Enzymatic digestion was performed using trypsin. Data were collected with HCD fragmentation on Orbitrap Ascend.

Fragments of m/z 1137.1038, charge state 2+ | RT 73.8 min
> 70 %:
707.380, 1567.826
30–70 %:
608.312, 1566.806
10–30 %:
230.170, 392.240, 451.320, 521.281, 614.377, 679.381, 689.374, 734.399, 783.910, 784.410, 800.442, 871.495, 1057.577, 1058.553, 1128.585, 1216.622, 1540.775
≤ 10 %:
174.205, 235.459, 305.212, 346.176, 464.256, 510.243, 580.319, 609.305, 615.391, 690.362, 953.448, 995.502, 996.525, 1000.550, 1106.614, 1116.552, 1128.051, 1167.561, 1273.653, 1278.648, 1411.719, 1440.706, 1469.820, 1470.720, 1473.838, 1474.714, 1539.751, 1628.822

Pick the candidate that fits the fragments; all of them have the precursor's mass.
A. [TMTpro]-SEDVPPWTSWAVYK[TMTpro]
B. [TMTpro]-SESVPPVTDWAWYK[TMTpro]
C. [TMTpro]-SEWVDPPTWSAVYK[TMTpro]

[TMTpro]-SESVPPVTDWAWYK[TMTpro], labeled B.

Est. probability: 0.99
Assigned peaks:
- 305.212: cleaved tag
- 392.240: b1
- 451.320: y1
- 521.281: b2
- 580.319: a3
- 608.312: b3
- 614.377: y2
- 679.381: a4
- 689.374: b4-H2O
- 707.380: b4
- 783.910: y10 2+
- 784.410: y10 2+ iso1
- 800.442: y3
- 871.495: y4
- 1000.550: b7
- 1057.577: y5
- 1128.585: p-NH3 2+
- 1216.622: b9
- 1273.653: y7
- 1566.806: y10